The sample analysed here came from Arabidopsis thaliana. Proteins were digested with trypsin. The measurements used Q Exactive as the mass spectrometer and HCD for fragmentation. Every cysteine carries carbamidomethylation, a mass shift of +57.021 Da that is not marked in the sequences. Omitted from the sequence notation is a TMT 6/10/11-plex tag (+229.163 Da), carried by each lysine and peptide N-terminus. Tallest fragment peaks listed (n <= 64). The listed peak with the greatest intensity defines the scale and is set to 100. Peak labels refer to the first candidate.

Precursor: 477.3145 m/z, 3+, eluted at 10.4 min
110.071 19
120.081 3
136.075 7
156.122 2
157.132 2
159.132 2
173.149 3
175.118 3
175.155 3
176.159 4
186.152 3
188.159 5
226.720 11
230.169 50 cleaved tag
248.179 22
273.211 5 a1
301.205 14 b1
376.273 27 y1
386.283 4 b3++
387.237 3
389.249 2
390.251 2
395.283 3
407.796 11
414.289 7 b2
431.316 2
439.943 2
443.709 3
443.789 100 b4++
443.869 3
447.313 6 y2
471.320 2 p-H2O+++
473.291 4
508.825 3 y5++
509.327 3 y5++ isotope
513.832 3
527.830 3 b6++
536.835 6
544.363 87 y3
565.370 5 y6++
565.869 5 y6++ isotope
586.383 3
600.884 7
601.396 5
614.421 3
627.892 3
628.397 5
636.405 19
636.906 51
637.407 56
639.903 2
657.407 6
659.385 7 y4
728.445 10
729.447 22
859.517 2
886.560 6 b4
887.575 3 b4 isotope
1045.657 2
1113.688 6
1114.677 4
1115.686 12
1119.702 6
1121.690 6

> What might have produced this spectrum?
{"AIKDPAK": "confident"}

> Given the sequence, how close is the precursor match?
Referenced to the computed m/z of 477.3164, the error is -3.9 ppm.

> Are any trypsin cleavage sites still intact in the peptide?
The peptide has 1, after K3.

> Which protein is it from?
LysoPL2 (AXX17_At1g47060, A0A178W748), residues 214 to 220.

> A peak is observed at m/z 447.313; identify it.
The identity of the m/z 447.313 peak is y2: the last 2 residues (AK), charge 1+.